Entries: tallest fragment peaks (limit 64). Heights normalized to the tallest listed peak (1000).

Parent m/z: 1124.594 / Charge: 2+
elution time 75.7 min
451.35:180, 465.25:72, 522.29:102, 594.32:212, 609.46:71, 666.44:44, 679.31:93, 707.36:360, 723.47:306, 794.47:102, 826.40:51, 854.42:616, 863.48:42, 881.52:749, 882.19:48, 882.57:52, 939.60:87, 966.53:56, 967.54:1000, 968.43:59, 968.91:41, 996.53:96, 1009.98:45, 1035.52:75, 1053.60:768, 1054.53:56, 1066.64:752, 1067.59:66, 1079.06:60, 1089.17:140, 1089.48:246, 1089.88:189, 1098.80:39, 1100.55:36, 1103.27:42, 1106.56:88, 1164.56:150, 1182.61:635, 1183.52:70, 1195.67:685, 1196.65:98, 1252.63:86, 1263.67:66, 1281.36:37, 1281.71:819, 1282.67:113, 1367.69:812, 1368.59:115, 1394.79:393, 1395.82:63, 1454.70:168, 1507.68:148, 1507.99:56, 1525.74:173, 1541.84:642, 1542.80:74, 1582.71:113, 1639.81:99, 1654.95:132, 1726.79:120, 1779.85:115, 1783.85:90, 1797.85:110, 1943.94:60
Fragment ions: 967.54 is b5 | 1281.71 is y11 | 1367.69 is b9 | 1053.60 is y9 | 1066.64 is b6 | 881.52 is y7 | 1195.67 is b7 | 1541.84 is y13 | 1182.61 is y10 | 854.42 is b4 | 1394.79 is y12 | 707.36 is b3 | 723.47 is y5 | 594.32 is b2 | 451.35 is y1 | 1525.74 is b11 | 1454.70 is b10 | 1164.56 is y10-H2O | 1507.68 is b11-H2O | 1654.95 is y14 | 1726.79 is b14 | 1368.59 is b9 isotope | 1779.85 is b15-H2O | 1582.71 is b12 | 1282.67 is y11 isotope | 1797.85 is b15 | 522.29 is y2 | 794.47 is y6 | 1639.81 is b13 | 1196.65 is b7 isotope | 996.53 is y8 | 679.31 is a3 | 1783.85 is y15 | 939.60 is a5 | 1252.63 is b8 | 1035.52 is y9-H2O | 1542.80 is y13 isotope | 465.25 is b1 | 609.46 is y3 | 1183.52 is y10 isotope | 1067.59 is b6 isotope | 1263.67 is y11-H2O | 1395.82 is y12 isotope | 968.43 is b5 isotope | 1054.53 is y9 isotope | 826.40 is a4 | 666.44 is y4 | 863.48 is y7-H2O
Best candidate: (tmtpro)-C(cam)EIFIVEGDSAGGSAK(tmtpro) - 99%
Molecular formula: C85[13C]14H160N20[15N]4O32S
Monoisotopic mass: 2247.1702 Da
Intensity explained: 91%
Bonds covered: 15 of 15
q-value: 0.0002
From protein: DNA gyrase subunit B (gyrB, A0ABY3WC08)
Location: 470-485
Protein's organism: Streptomyces formicae
Neutral mass: 2247.173 Da
Stretches of unproven order: none

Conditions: The sample derives from Streptomyces formicae. Recorded for this sample: material: whole-cell biomass; medium: SFM agar; time: 5 days growth. The enzyme used for digestion was trypsin. Spectra were recorded on Orbitrap Eclipse using CID fragmentation. Fragment tolerance: 0.5 m/z.